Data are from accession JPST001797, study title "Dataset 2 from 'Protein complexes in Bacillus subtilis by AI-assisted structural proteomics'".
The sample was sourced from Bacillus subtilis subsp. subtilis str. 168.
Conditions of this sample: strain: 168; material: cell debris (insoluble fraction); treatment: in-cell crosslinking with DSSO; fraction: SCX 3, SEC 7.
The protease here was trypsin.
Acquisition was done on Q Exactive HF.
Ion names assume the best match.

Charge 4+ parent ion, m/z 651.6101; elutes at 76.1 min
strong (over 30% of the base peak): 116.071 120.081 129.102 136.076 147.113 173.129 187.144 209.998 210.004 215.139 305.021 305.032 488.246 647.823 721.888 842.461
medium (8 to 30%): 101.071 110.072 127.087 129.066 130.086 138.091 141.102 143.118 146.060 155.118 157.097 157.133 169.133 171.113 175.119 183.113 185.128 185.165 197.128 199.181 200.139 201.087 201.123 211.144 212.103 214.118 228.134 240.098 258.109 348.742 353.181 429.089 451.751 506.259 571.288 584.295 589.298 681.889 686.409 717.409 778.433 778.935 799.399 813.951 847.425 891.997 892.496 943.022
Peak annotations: 147.113 is y(1) +K | 187.144 is y(3)++ +LI | 686.409 is y(6) +PSE | 721.888 is y(13)++ | 778.433 is y(14)++ +L | 813.951 is y(15)++ +A | 842.461 is y(16)++ +G | 891.997 is y(17)++ +V | 215.139 is b(2) +IT | 506.259 is b(5) +FSG | 129.102 is y(1)-H2O | 130.086 is y(1)-NH3 | 197.128 is b(2)-H2O | 488.246 is b(5)-H2O | 589.298 is b(6)-H2O | 228.134 is int. VGA | 120.081 is imm(F) | 778.935 is y(14)++ iso1 | 892.496 is y(17)++ iso1
Matches:
* ITFSGTLTVGALAEELGKEPSELIK (45%)
* ITFSGTLTVGALAEELGKEPSEIIK (45%)
The I/L forms fit the peaks equally well.
Neutral mass: 2602.411 Da